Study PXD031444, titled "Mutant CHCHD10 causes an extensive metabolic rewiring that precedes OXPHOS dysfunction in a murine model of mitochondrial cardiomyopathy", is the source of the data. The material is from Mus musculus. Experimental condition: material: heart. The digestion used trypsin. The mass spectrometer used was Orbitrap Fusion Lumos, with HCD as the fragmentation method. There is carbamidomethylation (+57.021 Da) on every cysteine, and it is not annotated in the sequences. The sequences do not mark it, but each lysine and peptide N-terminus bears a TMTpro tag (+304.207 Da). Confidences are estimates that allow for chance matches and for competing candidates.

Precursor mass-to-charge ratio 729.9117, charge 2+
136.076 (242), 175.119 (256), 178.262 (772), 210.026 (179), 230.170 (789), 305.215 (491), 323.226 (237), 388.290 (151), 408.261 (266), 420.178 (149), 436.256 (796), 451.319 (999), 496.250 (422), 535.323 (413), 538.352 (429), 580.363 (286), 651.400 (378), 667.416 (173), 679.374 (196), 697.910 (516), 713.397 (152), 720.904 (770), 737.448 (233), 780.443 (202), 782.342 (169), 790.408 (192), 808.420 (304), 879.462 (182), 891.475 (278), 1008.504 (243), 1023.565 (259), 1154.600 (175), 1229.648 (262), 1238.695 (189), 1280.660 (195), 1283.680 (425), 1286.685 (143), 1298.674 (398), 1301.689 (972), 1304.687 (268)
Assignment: M[+15.9949]VQEAEK (65%)
Neutral mass: 1457.809 Da
Assignments: 451.319: y1 +K | 580.363: y2 +E | 651.400: y3 +A | 780.443: y4 +E | 679.374: b3 +M[+15.9949]VQ | 808.420: b4 +E | 879.462: b5 +A | 1008.504: b6 +E | 891.475: y5-NH3 | 790.408: b4-H2O | 697.910: precursor-CH4SO^2 | 720.904: precursor-H2O^2 | 305.215: cleaved tag